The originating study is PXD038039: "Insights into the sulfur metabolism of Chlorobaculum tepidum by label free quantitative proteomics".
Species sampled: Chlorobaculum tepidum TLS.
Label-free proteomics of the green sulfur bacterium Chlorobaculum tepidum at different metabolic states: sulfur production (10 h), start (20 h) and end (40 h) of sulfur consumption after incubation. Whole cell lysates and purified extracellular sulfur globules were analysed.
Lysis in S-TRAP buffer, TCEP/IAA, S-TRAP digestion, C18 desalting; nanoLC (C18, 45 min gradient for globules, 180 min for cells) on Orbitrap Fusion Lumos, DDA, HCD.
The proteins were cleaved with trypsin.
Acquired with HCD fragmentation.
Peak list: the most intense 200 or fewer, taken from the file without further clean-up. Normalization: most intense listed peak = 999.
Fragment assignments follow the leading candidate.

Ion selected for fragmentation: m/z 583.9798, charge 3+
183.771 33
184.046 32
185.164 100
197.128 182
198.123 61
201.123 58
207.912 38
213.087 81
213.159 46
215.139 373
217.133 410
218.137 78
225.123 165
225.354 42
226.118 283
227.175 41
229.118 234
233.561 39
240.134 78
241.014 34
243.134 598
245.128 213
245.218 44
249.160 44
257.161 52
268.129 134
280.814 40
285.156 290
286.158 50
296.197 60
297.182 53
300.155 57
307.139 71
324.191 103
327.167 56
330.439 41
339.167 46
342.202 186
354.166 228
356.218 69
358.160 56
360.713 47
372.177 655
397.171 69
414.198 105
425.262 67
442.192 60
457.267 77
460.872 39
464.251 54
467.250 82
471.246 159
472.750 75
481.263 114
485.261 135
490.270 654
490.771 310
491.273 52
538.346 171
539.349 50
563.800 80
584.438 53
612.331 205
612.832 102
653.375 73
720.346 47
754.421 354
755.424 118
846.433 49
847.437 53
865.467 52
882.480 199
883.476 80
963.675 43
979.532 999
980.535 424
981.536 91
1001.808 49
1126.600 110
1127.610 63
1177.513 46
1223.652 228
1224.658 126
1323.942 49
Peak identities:
  257.161 a3
  268.129 b3-NH3
  285.156 b3
  286.158 b3 M+1
  300.155 int. GIE
  327.167 int. PQT
  356.218 int. IEI
  397.171 b4-NH3
  414.198 b4
  425.262 y3
  442.192 int. PQTD
  481.263 y8-H2O++
  490.270 y8++
  490.771 y8++ M+1
  491.273 y8++ M+2
  538.346 y4
  539.349 y4 M+1
  563.800 y9++
  612.331 y10++
  612.832 y10++ M+1
  653.375 y5
  754.421 y6
  755.424 y6 M+1
  882.480 y7
  883.476 y7 M+1
  979.532 y8
  980.535 y8 M+1
  981.536 y8 M+2
  1126.600 y9
  1127.610 y9 M+1
  1223.652 y10
  1224.658 y10 M+1
Peptide call: NGIEIPFPQTDLHIR (prob. 99%)
PTMs: none
Matched intensity: 49%
Protein: Mechanosensitive ion channel family protein (CT2016, Q8KAY4)
Taxon: Chlorobaculum tepidum
Neutral mass: 1748.918 Da
Order not fixed by the main ion series: N1-I3, H13-R15